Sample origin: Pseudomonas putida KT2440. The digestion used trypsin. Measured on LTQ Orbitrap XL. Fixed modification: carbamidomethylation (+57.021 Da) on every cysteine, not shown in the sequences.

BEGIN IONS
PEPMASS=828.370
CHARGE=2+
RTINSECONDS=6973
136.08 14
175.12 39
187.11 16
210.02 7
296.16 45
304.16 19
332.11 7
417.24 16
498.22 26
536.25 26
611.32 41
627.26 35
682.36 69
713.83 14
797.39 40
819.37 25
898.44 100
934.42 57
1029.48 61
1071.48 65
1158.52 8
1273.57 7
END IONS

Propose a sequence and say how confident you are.
* (-17.03)-QLASDEMTDAGHIER (0.99)

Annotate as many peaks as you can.
y1 = 175.12; y2 = 304.16; y3 = 417.24; y5 = 611.32; y6 = 682.36; y7 = 797.39; y8 = 898.44; y9 = 1029.48; y10 = 1158.52; b3 = 296.16; b5 = 498.22; b6 = 627.26; prec-H2O^2 = 819.37; int. SDE = 332.11

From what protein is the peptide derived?
endopeptidase La (PP_0680, Q88Q18), residues 518 to 532.

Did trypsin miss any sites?
Zero missed sites.

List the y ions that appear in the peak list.
y1, y2, y3, y5, y6, y7, y8, y9 and y10.

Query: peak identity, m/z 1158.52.
The m/z 1158.52 peak is y10, meaning the last 10 residues (EMTDAGHIER), charge 1+.